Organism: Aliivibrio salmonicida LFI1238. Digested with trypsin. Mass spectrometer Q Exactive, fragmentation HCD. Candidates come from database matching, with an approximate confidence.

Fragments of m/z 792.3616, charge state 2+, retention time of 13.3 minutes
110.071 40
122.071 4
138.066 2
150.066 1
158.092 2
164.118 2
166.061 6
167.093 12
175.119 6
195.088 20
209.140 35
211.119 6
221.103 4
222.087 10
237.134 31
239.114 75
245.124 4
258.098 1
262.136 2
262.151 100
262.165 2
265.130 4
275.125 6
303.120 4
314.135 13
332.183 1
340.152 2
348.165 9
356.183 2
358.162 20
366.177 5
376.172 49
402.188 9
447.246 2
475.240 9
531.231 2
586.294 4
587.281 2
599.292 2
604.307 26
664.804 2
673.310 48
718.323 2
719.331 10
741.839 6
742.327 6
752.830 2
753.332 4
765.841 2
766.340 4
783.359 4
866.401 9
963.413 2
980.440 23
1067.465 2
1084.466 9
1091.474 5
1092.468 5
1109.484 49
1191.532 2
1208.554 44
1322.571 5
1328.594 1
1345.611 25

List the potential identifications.
THHVENFDQVDSR
Certainty: secure

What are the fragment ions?
ion	m/z
immonium H	110.071
y1-NH3	158.092
y1	175.119
internal-HV-CO	209.140
a2	211.119
b2-H2O	221.103
internal-HV	237.134
b2	239.114
y2-NH3	245.124
y2	262.151
internal-HH	275.125
internal-HVE-H2O	348.165
b3-H2O	358.162
internal-HVE	366.177
b3	376.172
a4	447.246
b4	475.240
y5-H2O	586.294
y5-NH3	587.281
y5	604.307
y11^2	673.310
b6	718.323
y6	719.331
y12^2	741.839
parent-H2O^2	783.359
y7	866.401
y9	1109.484
y10-NH3	1191.532
y10	1208.554
b11	1322.571
y11-NH3	1328.594
y11	1345.611

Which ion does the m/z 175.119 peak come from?
m/z 175.119, ion y1, the last residue (R), charge 1+.